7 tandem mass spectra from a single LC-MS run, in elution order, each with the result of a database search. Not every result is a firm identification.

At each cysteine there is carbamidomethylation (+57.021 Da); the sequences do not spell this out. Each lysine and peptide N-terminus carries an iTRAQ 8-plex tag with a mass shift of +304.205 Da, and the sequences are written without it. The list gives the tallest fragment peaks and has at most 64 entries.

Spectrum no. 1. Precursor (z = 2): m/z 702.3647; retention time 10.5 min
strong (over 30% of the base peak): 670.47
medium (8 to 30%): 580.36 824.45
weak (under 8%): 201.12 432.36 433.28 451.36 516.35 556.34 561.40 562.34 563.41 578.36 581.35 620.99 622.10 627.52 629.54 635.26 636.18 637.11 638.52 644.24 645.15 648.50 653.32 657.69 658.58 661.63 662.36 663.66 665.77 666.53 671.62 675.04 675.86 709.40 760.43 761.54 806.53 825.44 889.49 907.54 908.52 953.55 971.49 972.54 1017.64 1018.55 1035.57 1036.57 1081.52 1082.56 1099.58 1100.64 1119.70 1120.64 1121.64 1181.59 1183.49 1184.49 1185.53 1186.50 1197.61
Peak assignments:
m/z 433.28: y1-H2O+
m/z 451.36: y1+
m/z 562.34: y2-H2O+
m/z 580.36: y2+
m/z 824.45: b5+
m/z 825.44: b5+ iso1
m/z 953.55: b6+
Suggested sequence: M(+15.99)EEGGEK
Posterior probability: 50%

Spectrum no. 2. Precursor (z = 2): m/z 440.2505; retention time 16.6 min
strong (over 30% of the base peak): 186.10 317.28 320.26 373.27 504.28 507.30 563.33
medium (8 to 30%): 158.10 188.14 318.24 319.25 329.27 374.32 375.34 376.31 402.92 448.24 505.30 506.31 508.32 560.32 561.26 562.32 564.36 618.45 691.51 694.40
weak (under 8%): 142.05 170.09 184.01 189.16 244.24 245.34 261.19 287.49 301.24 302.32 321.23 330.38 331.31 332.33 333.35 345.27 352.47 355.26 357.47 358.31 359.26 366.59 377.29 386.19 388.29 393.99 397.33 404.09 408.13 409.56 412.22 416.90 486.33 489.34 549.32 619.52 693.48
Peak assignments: nothing assigned
Suggested sequence: unassigned

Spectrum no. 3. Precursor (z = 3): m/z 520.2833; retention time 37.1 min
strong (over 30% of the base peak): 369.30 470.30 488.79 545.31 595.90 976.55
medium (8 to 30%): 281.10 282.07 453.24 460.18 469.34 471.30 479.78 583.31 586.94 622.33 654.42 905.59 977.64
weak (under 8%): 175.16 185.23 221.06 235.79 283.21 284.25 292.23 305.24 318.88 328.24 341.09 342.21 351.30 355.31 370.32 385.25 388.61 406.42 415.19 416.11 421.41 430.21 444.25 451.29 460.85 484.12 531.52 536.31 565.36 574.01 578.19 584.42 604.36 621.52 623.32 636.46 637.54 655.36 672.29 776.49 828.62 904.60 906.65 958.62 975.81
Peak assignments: nothing assigned
Suggested sequence: unknown

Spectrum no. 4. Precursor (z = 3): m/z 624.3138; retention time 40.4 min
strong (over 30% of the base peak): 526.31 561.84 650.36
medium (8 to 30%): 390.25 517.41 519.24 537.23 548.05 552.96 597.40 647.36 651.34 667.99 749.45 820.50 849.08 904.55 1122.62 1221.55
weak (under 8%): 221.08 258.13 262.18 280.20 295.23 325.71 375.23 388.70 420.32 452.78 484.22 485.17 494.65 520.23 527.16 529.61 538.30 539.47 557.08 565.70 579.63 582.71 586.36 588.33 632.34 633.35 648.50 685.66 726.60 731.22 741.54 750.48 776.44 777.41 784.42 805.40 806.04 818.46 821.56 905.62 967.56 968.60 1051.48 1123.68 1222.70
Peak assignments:
m/z 262.18: y2+
m/z 325.71: y5++
m/z 375.23: y6++
m/z 390.25: y3+
m/z 420.32: b1+
m/z 484.22: y8++
m/z 517.41: b6-H2O++
m/z 519.24: b2+ or y4-H2O+
m/z 526.31: b6++
m/z 537.23: y4+
m/z 538.30: y4+ iso1
m/z 548.05: y9++
m/z 552.96: b7-H2O++
m/z 561.84: b7++
m/z 632.34: y5-H2O+
m/z 633.35: y5-NH3+
m/z 647.36: b3+
m/z 648.50: b3+ iso1
m/z 650.36: y5+
m/z 651.34: y5+ iso1
m/z 667.99: b9++ or y11-H2O++
m/z 726.60: y12++
m/z 741.54: b10++
m/z 749.45: y6+
m/z 750.48: y6+ iso1
m/z 776.44: b4+
m/z 777.41: b4+ iso1
m/z 805.40: b11++
m/z 820.50: y7+
m/z 821.56: y7+ iso1
m/z 849.08: b12++
m/z 904.55: b5+
m/z 905.62: b5+ iso1
m/z 967.56: y8+
m/z 968.60: y8+ iso1
m/z 1051.48: b6+
m/z 1122.62: b7+
m/z 1123.68: b7+ iso1
m/z 1221.55: b8+
m/z 1222.70: b8+ iso1
Suggested sequence: DVQEQM(+15.99)AVLM(+15.99)QSR
Posterior probability: 99%
PTMs: oxidation on M6 and oxidation on M10; Calculated monoisotopic mass: 1869.9231 Da; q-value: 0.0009

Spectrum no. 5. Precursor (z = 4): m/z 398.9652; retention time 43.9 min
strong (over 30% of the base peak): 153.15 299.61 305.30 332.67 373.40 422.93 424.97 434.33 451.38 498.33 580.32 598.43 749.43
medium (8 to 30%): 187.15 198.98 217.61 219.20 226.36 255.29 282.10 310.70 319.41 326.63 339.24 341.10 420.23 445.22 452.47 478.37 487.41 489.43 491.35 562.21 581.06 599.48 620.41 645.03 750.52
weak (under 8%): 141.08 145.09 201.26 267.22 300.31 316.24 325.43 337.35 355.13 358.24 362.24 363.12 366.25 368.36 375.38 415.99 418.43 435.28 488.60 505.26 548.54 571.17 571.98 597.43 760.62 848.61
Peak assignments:
m/z 226.36: y1++
m/z 310.70: b3++
m/z 366.25: b4-H2O++
m/z 373.40: y3++
m/z 375.38: b4++
m/z 422.93: y4++
m/z 424.97: b5++
m/z 434.33: b1+
m/z 435.28: b1+ iso1
m/z 451.38: y1+
m/z 452.47: y1+ iso1
m/z 478.37: y5-H2O++
m/z 487.41: y5++
m/z 489.43: b6-H2O++
m/z 491.35: b2+
m/z 498.33: b6++
m/z 580.32: y7++
m/z 598.43: y2+
m/z 599.48: y2+ iso1
m/z 620.41: b3+
m/z 749.43: b4+
m/z 750.52: b4+ iso1
m/z 848.61: b5+
Suggested sequence: EGEEVM(+15.99)FK
Posterior probability: 99%
PTMs: oxidation on M6; Calculated monoisotopic mass: 1591.8377 Da; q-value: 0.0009

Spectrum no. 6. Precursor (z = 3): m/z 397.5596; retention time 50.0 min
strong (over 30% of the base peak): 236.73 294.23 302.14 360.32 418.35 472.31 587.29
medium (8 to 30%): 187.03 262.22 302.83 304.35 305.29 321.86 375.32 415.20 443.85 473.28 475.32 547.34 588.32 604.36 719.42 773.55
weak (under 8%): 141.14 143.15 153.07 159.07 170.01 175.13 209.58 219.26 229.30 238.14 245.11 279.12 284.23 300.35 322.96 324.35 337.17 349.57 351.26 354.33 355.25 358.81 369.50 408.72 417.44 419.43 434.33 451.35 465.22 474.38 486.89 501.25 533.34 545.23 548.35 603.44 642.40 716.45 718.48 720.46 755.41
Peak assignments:
m/z 175.13: y1+
m/z 236.73: y4++
m/z 245.11: y2-NH3+
m/z 262.22: y2+
m/z 294.23: y5++
m/z 302.83: b3++
m/z 358.81: y6++
m/z 360.32: b4++
m/z 375.32: y3+
m/z 408.72: b5++
m/z 418.35: b1+
m/z 419.43: b1+ iso1
m/z 472.31: y4+
m/z 473.28: y4+ iso1
m/z 475.32: b2+
m/z 587.29: y5+
m/z 588.32: y5+ iso1
m/z 604.36: b3+
m/z 716.45: y6+
m/z 719.42: b4+
m/z 720.46: b4+ iso1
m/z 773.55: y7+
Suggested sequence: LGEDPLSR
Posterior probability: 99%
PTMs: only the fixed ones; Calculated monoisotopic mass: 1189.6610 Da; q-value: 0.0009

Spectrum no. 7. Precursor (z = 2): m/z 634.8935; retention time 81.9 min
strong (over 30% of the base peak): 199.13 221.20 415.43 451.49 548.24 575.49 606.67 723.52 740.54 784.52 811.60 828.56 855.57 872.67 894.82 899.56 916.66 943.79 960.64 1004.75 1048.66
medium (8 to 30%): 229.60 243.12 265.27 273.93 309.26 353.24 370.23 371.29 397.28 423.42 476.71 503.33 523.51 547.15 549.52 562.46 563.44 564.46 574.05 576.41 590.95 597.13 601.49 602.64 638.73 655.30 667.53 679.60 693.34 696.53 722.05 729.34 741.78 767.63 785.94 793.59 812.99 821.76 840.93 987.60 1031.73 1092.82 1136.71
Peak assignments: nothing assigned
Suggested sequence: unidentified

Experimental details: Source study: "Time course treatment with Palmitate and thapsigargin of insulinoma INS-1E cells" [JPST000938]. Biological source: Rattus rattus. Proteolysis was carried out with trypsin. Instrument: LTQ Orbitrap Velos, CID. Fragment masses are of low resolution, good to about 0.5 m/z.